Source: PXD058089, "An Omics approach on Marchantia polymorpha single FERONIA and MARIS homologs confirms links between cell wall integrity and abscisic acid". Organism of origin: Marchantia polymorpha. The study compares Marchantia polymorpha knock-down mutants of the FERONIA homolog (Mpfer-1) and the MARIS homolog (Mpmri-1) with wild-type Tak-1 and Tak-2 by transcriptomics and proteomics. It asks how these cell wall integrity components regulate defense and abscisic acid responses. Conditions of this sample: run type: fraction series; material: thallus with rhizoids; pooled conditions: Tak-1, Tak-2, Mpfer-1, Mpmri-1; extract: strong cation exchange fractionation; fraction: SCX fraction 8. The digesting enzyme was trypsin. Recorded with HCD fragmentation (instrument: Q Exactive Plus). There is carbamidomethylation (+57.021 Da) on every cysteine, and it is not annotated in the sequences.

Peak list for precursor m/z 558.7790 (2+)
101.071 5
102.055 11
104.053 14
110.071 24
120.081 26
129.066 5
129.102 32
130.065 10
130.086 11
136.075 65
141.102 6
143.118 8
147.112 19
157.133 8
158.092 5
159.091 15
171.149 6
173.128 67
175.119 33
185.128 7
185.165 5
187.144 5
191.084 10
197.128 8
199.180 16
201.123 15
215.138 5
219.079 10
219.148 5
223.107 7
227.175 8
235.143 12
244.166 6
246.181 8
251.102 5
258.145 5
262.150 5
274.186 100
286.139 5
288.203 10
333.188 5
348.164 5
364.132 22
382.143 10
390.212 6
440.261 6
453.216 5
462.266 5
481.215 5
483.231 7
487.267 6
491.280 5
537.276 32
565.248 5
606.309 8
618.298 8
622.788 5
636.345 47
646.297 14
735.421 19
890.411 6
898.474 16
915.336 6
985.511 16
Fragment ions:
175.119	y1
333.188	y3
537.276	y5
636.345	y6
735.421	y7
898.474	y8
985.511	y9
219.079	b2
382.143	b3
481.215	b4
158.092	y1-NH3
364.132	b3-H2O
191.084	a2
453.216	a4
104.053	Imm-M
120.081	Imm-F
136.075	Imm-Y
Candidate: MSYVVGFGTR
Assignment confidence: near certain
Could also be: none close
PTMs: none; Error: +0.1 ppm; Matched intensity: 38%; Bond coverage: 7 of 9; Taxon: Marchantia polymorpha; Precursor neutral mass: 1115.543 Da; Order not shown by the fragments: G6-F7, G8-T9